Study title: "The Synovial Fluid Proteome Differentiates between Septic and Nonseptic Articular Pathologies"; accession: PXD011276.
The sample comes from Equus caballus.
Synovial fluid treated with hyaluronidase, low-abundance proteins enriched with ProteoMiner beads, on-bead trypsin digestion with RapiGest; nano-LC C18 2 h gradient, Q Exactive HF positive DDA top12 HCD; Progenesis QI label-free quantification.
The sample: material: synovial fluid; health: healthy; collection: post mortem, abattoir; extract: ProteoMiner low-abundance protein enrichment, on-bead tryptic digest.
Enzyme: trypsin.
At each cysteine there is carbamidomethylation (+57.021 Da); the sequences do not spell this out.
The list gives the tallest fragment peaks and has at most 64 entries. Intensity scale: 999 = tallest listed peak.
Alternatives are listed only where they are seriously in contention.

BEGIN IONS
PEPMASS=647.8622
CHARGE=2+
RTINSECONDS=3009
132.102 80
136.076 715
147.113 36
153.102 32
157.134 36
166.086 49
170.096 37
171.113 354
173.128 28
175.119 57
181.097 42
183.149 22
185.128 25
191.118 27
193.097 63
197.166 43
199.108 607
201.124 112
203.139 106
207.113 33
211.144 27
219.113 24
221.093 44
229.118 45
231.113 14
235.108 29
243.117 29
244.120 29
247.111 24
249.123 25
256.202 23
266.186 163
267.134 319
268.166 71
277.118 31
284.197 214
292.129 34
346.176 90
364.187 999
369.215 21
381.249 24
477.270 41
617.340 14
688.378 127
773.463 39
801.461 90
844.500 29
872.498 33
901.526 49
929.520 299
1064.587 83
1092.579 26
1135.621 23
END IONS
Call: RPYTVAIAGYAL
Match probability: 98%
Not ruled out: none
Formula: C61H95N15O16
Monoisotopic mass: 1293.7081 Da
Mass error: +1.3 ppm
Cleavages seen: 7 of 11
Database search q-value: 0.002
Protein match: Complement C3 (C3, F7BTW7)
Position in protein: 1184-1195
Protein's organism: Equus caballus
Order not fixed by the main ion series: R1-V5
Fragment matches: y(1) (132.10), y(2) (203.14), b(5) (617.34), b(6) (688.38), b(7) (801.46), b(8) (872.50), b(9) (929.52), b(10) (1092.58), y(2)-H2O (185.13), a(7) (773.46), a(8) (844.50), a(9) (901.53), a(10) (1064.59), int(VAI) (284.20), int(AGY) (292.13), int(YTV-H2O) (346.18), int(YTV) (364.19), Y immonium (136.08)